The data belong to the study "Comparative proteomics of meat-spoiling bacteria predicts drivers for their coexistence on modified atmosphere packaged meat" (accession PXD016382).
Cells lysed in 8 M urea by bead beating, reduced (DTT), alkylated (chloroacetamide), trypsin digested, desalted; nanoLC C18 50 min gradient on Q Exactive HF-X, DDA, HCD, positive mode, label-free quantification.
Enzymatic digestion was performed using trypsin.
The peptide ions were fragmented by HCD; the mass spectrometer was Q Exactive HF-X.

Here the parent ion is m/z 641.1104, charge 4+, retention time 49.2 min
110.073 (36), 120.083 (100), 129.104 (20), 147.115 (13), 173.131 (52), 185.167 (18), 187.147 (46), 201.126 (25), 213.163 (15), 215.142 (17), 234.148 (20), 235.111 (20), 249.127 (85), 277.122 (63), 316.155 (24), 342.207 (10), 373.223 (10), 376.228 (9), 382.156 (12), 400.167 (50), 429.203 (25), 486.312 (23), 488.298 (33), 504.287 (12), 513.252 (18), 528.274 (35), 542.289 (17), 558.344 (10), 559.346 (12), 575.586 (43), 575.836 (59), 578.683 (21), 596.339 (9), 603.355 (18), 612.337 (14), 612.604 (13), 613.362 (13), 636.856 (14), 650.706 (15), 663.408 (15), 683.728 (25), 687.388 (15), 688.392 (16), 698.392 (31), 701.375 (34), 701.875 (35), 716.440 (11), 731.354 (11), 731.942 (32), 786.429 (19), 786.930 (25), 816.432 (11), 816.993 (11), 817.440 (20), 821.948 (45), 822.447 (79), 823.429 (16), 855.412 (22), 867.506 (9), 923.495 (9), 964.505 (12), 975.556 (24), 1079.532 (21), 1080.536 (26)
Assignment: no reliable match